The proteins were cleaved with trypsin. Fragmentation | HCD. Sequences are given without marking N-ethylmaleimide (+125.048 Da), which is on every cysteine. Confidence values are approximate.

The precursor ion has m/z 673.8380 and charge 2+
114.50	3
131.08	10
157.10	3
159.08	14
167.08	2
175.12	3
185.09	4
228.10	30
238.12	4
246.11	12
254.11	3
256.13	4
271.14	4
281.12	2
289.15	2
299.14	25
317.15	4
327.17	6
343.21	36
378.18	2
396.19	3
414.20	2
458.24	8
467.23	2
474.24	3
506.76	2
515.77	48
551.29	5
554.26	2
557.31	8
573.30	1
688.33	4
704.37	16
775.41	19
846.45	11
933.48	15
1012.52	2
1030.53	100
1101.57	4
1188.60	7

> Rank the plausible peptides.
SASAPSAAFVDPAR - 0.99

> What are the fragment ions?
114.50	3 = unknown
131.08	10 = a2
157.10	3 = int. PS-28
159.08	14 = b2
167.08	2 = int. PS-18
175.12	3 = y1
185.09	4 = int. PS
228.10	30 = b3-18
238.12	4 = int. SAP-18
246.11	12 = b3
254.11	3 = unknown
256.13	4 = int. SAP
271.14	4 = unknown
281.12	2 = unknown
289.15	2 = a4
299.14	25 = b4-18
317.15	4 = b4
327.17	6 = int. ASAP
343.21	36 = y3
378.18	2 = unknown
396.19	3 = b5-18
414.20	2 = b5
458.24	8 = y4
467.23	2 = unknown
474.24	3 = int. PSAAF
506.76	2 = y10-18^2
515.77	48 = y10^2
551.29	5 = y11^2
554.26	2 = b7-18
557.31	8 = y5
573.30	1 = int. PSAAFV
688.33	4 = unknown
704.37	16 = y6
775.41	19 = y7
846.45	11 = y8
933.48	15 = y9
1012.52	2 = y10-18
1030.53	100 = y10
1101.57	4 = y11
1188.60	7 = y12